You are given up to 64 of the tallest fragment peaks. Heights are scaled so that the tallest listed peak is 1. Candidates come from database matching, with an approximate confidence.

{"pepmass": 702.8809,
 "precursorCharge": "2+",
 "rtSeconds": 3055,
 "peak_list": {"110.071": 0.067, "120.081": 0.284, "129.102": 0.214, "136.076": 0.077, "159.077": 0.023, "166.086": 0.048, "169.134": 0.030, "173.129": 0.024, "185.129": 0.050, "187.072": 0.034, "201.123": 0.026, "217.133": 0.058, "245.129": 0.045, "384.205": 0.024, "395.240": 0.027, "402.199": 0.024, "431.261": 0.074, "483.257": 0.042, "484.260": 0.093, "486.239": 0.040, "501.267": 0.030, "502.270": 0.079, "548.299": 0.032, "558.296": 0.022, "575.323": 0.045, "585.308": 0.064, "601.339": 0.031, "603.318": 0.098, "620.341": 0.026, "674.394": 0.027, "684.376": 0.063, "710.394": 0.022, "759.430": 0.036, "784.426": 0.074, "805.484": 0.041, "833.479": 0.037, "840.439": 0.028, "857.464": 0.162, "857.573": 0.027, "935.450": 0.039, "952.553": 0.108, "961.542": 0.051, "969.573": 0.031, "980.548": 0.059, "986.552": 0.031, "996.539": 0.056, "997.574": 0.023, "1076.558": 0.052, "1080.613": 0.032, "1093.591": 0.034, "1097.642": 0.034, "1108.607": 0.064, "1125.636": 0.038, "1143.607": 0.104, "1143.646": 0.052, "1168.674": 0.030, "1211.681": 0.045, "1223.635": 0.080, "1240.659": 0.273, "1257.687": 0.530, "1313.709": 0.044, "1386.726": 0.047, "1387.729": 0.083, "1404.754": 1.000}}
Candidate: FPFRPRPVQNF
Probability correct: 99%
PTMs: none; Calculated mass: 1403.7462 Da; Error: +0.7 ppm; Share of listed intensity explained: 57%; Backbone bonds with an ion: 6 of 10; Protein: Homocysteine-responsive endoplasmic reticulum-resident ubiquitin-like domain member 1 protein (HERPUD1, Q15011); Taxon: Homo sapiens; Neutral mass: 1403.747 Da
Identified fragments: 166.086 (y1), 857.464 (y7), 1257.687 (y10), 245.129 (b2), 548.299 (b4), 997.574 (b8), 1125.636 (b9), 620.341 (b10++), 840.439 (y7-NH3), 996.539 (y8-NH3), 1143.607 (y9-NH3), 1240.659 (y10-NH3), 784.426 (b6-NH3), 980.548 (b8-NH3), 1108.607 (b9-NH3), 217.133 (a2), 969.573 (a8), 1097.642 (a9), 1404.754 (precursor), 120.081 (imm F)

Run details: The sample under study is from Homo sapiens. The sample: material: lung tumor tissue; clinical group: non-small cell lung carcinoma; extract: MHC class I immunoprecipitation (W6/32), eluted peptides. The workflow contained no protease digestion step. The measurements were made on orbitrap.